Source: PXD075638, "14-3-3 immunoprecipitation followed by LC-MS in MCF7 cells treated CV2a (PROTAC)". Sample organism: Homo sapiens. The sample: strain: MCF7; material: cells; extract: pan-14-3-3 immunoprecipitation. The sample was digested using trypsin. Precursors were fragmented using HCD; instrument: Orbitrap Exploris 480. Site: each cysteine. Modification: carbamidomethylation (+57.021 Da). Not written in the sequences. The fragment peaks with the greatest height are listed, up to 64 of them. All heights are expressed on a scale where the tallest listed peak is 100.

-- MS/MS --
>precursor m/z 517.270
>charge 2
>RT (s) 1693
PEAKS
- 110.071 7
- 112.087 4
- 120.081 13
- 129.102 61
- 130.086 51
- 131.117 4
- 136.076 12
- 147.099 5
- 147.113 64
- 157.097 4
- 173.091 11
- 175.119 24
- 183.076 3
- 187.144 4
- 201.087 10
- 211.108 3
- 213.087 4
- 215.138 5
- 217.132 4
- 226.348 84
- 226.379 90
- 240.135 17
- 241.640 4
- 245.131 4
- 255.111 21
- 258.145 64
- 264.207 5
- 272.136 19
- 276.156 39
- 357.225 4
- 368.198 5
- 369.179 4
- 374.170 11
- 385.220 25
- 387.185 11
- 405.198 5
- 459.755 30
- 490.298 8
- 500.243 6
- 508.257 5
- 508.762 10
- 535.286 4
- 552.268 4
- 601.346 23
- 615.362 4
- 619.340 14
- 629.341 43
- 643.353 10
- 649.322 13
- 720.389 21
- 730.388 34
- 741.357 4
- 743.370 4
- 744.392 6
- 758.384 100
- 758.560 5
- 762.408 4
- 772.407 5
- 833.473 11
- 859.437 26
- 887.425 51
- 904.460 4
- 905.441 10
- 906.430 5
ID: DRLPFEEK (secure, 99%)
Modifications: none
Calculated mass: 1032.5240 Da
Share of listed intensity explained: 65%
Bond coverage: 7 of 7
Protein: Supervillin (SVIL, O95425)
Protein positions: 1033-1040
Protein's organism: Homo sapiens
Observed mass: 1032.525 Da
Residues the ladder does not order: none
Ions assigned:
112.087  immonium R-NH3
120.081  immonium F
129.102  y1-H2O
130.086  y1-NH3
147.113  y1
217.132  internal PF-CO
241.640  b4²⁺
245.131  internal PF
255.111  b2-NH3
258.145  y2-H2O
272.136  b2
276.156  y2
357.225  a3
368.198  b3-NH3
374.170  internal PFE
385.220  b3
387.185  y3-H2O
405.198  y3
459.755  y7²⁺
508.762  precursor-NH3²⁺
552.268  y4
601.346  a5
629.341  b5
649.322  y5
730.388  a6
741.357  b6-NH3
744.392  y6-H2O
758.384  b6
762.408  y6
859.437  a7
887.425  b7